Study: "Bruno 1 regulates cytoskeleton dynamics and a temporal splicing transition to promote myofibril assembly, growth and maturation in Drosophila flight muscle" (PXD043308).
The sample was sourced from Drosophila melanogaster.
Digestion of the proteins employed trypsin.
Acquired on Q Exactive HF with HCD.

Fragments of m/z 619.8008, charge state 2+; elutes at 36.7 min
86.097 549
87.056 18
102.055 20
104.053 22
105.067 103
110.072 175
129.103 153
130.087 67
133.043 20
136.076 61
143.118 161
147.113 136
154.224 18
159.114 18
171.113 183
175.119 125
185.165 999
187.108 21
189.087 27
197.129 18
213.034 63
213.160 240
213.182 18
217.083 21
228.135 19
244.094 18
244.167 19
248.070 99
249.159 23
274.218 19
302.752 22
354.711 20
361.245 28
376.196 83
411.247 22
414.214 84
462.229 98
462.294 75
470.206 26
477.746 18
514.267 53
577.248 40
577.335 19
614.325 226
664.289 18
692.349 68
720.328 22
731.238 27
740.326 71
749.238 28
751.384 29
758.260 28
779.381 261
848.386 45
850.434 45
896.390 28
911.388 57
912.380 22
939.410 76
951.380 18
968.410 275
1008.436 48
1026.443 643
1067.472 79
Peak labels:
| m/z | ion |
|---|---|
| 86.097 | immonium L/I |
| 129.103 | y1-H2O |
| 130.087 | y1-NH3 |
| 133.043 | immonium C(cam) |
| 147.113 | y1 |
| 159.114 | int VS-CO |
| 185.165 | a2 |
| 187.108 | int VS |
| 189.087 | int DT-CO |
| 213.160 | b2 |
| 217.083 | int DT |
| 248.070 | int SC[Carbamidomethyl] |
| 361.245 | y3 |
| 462.294 | y4 |
| 470.206 | y8^2 |
| 692.349 | y6 |
| 779.381 | y7 |
| 939.410 | y8 |
| 1008.436 | y9-H2O |
| 1026.443 | y9 |
First choice: LVSC[Carbamidomethyl]SDDTTIK
Estimated probability: 0.99
Runners-up: none in contention
Mods: carbamidomethylation on C4 | Chemical formula: C50H87N13O21S | Error: +0.8 ppm | Matched intensity: 58% | Backbone bonds with an ion: 7 of 10 | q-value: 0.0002 | From protein: Probable cytosolic iron-sulfur protein assembly protein Ciao1 (Ciao1, Q7K1Y4) | Protein's organism: Drosophila melanogaster | Measured neutral mass: 1237.587 Da
Another precursor seems to contribute: VAVGGNYDASER [z=2] - b2 171.113, y1 175.119, y4 462.229, y6 740.326, y8 911.388, y9 968.410, y10 1067.472